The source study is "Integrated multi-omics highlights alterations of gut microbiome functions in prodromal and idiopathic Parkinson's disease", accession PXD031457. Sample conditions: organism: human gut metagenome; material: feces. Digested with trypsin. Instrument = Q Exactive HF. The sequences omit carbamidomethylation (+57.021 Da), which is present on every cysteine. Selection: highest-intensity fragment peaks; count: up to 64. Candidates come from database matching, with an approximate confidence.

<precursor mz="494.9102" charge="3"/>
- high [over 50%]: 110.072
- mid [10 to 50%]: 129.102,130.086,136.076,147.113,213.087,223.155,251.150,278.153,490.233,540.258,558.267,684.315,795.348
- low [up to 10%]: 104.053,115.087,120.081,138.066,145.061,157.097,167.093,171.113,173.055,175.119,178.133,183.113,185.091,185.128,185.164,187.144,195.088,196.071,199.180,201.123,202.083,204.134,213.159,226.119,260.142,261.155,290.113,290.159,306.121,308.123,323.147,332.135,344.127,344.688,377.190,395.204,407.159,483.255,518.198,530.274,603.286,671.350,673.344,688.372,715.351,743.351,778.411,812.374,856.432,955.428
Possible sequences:
1) HLGSYLQGHPDMK, 99%
Mods: none
Formula: C65H99N19O19S
Calculated monoisotopic mass: 1481.7085 Da
Mass error: +0.2 ppm
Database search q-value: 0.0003
Observed mass: 1481.709 Da
Ions assigned:
y1: 147.11
y2: 278.15
y4: 490.23
y6: 684.32
y7: 812.37
b2: 251.15
b4: 395.20
b5: 558.27
b6: 671.35
b8: 856.43
b11++: 603.29
y1-H2O: 129.10
y1-NH3: 130.09
y2-H2O: 260.14
y7-NH3: 795.35
b3-H2O: 290.16
b4-H2O: 377.19
b5-H2O: 540.26
a2: 223.16
a5: 530.27
internal-GS: 145.06
internal-GH-CO: 167.09
internal-LG: 171.11
internal-PD-CO: 185.09
internal-GH: 195.09
internal-PD: 213.09
internal-GSY-H2O: 290.11
internal-GSY: 308.12
internal-QGH: 323.15
internal-PDM: 344.13
M immonium: 104.05
H immonium: 110.07
Y immonium: 136.08